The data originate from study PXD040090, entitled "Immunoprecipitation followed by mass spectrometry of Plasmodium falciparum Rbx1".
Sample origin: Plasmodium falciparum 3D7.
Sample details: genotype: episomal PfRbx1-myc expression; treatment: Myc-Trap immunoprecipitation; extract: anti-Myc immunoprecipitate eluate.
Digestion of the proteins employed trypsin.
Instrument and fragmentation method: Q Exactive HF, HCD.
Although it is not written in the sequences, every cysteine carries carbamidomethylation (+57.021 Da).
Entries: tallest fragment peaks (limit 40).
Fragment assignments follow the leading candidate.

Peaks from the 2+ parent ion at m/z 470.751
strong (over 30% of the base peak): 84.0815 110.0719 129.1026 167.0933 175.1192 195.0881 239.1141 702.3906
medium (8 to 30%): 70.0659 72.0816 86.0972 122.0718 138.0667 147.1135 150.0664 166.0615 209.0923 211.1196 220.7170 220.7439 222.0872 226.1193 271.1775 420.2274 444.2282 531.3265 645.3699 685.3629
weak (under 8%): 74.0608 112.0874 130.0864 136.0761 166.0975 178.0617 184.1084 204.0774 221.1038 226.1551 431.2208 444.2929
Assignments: 72.0816 (V immonium), 74.0608 (a1), 86.0972 (L/I immonium), 110.0719 (H immonium), 112.0874 (R-NH3 immonium), 167.0933 (HG-CO internal), 175.1192 (y1), 195.0881 (HG internal), 211.1196 (a2), 221.1038 (b2-H2O), 239.1141 (b2), 271.1775 (y2-NH3), 420.2274 (y8++), 444.2929 (y4), 531.3265 (y5), 645.3699 (y6), 685.3629 (y7-NH3), 702.3906 (y7)
Likeliest peptide: THGNSGVIR, 0.99
Modified residues: none; Formula: C38H65N15O13; Calculated mass: 939.4886 Da; Intensity explained: 63%; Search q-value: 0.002; Species: Plasmodium falciparum; Measured neutral mass: 939.487 Da